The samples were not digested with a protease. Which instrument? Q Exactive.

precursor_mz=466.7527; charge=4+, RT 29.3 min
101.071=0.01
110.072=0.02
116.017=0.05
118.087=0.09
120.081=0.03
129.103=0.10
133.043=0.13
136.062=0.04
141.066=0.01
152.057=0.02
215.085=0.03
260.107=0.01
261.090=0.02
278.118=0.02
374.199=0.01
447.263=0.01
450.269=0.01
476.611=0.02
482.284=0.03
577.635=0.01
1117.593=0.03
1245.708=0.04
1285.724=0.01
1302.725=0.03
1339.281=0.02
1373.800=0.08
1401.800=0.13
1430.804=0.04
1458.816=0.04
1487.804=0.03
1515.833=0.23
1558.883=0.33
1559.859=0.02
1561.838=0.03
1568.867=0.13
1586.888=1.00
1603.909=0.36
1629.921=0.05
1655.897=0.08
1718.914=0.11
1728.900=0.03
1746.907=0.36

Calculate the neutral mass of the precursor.
Multiplying (m/z − 1.00728) by 4 gives a neutral mass of 1862.982 Da.

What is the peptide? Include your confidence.
* FSRRAEEKIKGVGGAC[+57.0215]V: 99%

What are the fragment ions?
y1 118.09, imm. F 120.08, imm. C(cam) 133.04, y2-H2O 260.11, y2 278.12, b6++ 374.20, b9 1117.59, b10 1245.71, b11-NH3 1285.72, b11 1302.73, a12 1373.80, b12 1401.80, b13 1458.82, b14 1515.83, a15 1558.88, b15-H2O 1568.87, b15 1586.89, a16 1718.91, b16-H2O 1728.90, b16 1746.91